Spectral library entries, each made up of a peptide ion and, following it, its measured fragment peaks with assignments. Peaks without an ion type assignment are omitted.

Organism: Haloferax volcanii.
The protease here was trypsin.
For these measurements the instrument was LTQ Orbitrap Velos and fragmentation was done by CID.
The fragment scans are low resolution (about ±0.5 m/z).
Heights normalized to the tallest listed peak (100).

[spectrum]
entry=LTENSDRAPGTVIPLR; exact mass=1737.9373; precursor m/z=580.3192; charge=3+
m/z (Th)     int          assignment
215.14       7            b2
385.24       20           y3
386.31       4            y3 isotope
417.89       17           y8-H2O(2+)
426.72       13           y8(2+)
444.11       8            b8(2+)
480.40       9            y4-H2O
492.68       5            b9(2+)
498.33       26           y4
540.39       9            y10(2+)
563.02       27           b11-H2O(2+)
597.56       20           y5
621.43       23           b12(2+)
641.59       17           y12(2+)
678.08       12           b13(2+)
689.60       12           y13-H2O(2+)
698.64       43           y13(2+) or y6
754.16       41           y14-H2O(2+)
763.11       100          y14(2+)
813.62       22           y15(2+)
852.64       10           y8
887.42       18           b8
888.39       7            b8 isotope
Confidence in the match: firm

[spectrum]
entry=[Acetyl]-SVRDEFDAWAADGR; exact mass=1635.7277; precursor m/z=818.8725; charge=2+
m/z (Th)     int          assignment
489.27       7            y5
500.27       10           b4
629.43       11           b5
746.45       85           y7
747.41       30           y7 isotope
776.38       11           b6
810.07       29           prec-H2O(2+)
861.55       9            y8
891.45       100          b7
892.45       31           b7 isotope
962.59       14           b8
1008.51      19           y9
1009.57      8            y9 isotope
1137.66      11           y10
1148.59      7            b9
1252.67      8            y11
1253.61      8            y11 isotope
1290.69      7            b11
1405.68      70           b12
1406.62      54           b12 isotope
Confidence in the match: firm

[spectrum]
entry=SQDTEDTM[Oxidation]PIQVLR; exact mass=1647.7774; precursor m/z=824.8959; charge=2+
m/z (Th)     int          assignment
288.19       4            y2
387.31       10           y3
432.16       4            b4
497.39       3            y4-H2O
515.35       29           y4
516.35       4            y4 isotope
543.38       4            b5-H2O
561.22       5            b5
658.28       3            b6-H2O
676.30       9            b6
708.54       10           y6-NH3 or y12-H2O(2+)
725.55       100          y6
726.56       20           y6 isotope
759.33       7            b7-H2O
777.42       8            b7
872.57       20           y7
873.63       4            y7 isotope
906.35       24           b8-H2O
924.34       29           b8
925.31       7            b8 isotope
973.61       22           y8
974.62       4            y8 isotope
1070.68      3            y9-H2O
1088.69      31           y9
1089.66      7            y9 isotope
1116.43      9            b10-H2O
1134.58      10           b10
1135.64      3            b10 isotope
1217.73      9            y10
1218.72      4            y10 isotope
1244.61      5            b11-H2O
1262.72      8            b11
1263.64      4            b11 isotope
1318.77      9            y11
1319.90      3            y11 isotope
1361.72      9            b12
1362.71      3            b12 isotope
1433.79      12           y12
1434.83      5            y12 isotope
1456.81      5            b13-H2O
1474.78      6            b13
1475.75      5            b13 isotope
Confidence in the match: firm

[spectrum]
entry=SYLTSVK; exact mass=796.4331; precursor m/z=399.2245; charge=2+
m/z (Th)     int          assignment
223.09       50           a2
246.17       2            y2
251.03       31           b2
333.27       3            y3
364.20       7            b3
390.26       30           prec-H2O(2+)
434.26       16           y4
547.40       100          y5
548.38       5            y5 isotope
Confidence in the match: firm

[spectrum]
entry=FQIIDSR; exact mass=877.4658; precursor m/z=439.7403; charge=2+
m/z (Th)     int          assignment
259.09       9            b2-NH3
262.12       20           y2
276.11       49           b2
366.23       2            y6(2+)
377.18       7            y3
389.18       18           b3
490.25       33           y4
502.29       3            b4
600.28       2            b5-NH3
603.34       100          y5
604.40       3            y5 isotope
617.28       15           b5
Confidence in the match: firm

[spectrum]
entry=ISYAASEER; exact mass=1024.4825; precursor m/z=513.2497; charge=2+
m/z (Th)     int          assignment
175.17       6            y1
201.14       9            b2
304.21       13           y2
346.19       14           b3-H2O
407.28       7            a4
413.34       37           y7(2+)
433.23       8            y3
435.31       15           b4
488.33       24           b5-H2O
504.39       100          prec-H2O(2+)
520.31       27           y4
591.36       45           y5
592.36       6            y5 isotope
662.34       39           y6
663.35       11           y6 isotope
825.46       86           y7
826.49       21           y7 isotope
912.55       16           y8
Confidence in the match: firm